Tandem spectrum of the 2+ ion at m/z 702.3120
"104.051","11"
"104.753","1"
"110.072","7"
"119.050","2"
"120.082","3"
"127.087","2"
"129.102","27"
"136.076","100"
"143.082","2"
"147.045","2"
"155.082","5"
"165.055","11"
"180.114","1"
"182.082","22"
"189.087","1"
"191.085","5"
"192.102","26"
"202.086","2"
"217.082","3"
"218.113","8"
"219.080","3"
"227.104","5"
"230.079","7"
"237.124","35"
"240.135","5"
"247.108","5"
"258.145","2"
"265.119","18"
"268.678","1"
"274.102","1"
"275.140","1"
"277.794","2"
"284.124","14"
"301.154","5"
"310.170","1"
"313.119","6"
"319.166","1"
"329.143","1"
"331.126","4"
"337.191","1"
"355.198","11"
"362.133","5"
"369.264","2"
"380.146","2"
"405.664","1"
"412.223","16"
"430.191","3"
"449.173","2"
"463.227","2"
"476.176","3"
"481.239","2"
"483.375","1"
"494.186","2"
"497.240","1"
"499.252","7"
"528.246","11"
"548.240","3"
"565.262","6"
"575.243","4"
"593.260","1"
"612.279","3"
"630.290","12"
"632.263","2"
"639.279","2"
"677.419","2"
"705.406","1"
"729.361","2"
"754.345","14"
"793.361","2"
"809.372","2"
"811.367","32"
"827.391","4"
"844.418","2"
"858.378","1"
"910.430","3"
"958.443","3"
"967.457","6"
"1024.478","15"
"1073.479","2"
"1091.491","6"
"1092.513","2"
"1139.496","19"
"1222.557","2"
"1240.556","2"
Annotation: 182.08 y1+ +Y, 313.12 y2+ +M, 528.25 y4+ +KS, 754.35 y6+ +PE, 811.37 y7+ +G, 910.43 y8+ +V, 967.46 y9+ +G, 1024.48 y10+ +G, 1139.50 y11+ +D, 1240.56 y12+ +T, 265.12 b2+ +YT, 380.15 b3+ +D, 494.19 b5+ +GG, 593.26 b6+ +V, 1091.49 b11+, 1222.56 b12+ +M, 639.28 y5-H2O+, 793.36 y7-H2O+, 247.11 b2-H2O+, 362.13 b3-H2O+, 476.18 b5-H2O+, 575.24 b6-H2O+, 632.26 b7-H2O+, 858.38 b9-H2O+, 1073.48 b11-H2O+, 237.12 a2+, 565.26 a6+, 127.09 int(GP-CO), 155.08 int(GP), 189.09 int(TD-CO), 191.09 int(SM-CO), 217.08 int(TD), 219.08 int(SM), 227.10 int(PE), 230.08 int(DGG), 240.14 int(EK-H2O), 258.15 int(EK), 274.10 int(TDG), 284.12 int(GPE), 329.14 int(DGGV), 331.13 int(TDGG), 355.20 int(PEK), 412.22 int(GPEK), 104.05 Imm-M, 136.08 Imm-Y
Likeliest peptide: YTDGGVGPEKSMY (0.99)
Chemical formula: C61H90N14O22S; Monoisotopic mass: 1402.6075 Da; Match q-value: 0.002; Organism: Homo sapiens

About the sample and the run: The specimen is from Homo sapiens. Recorded for this sample: extract: MHC class I immunoprecipitated peptides. Protease treatment was omitted before the peptides were measured. Instrument of acquisition: orbitrap.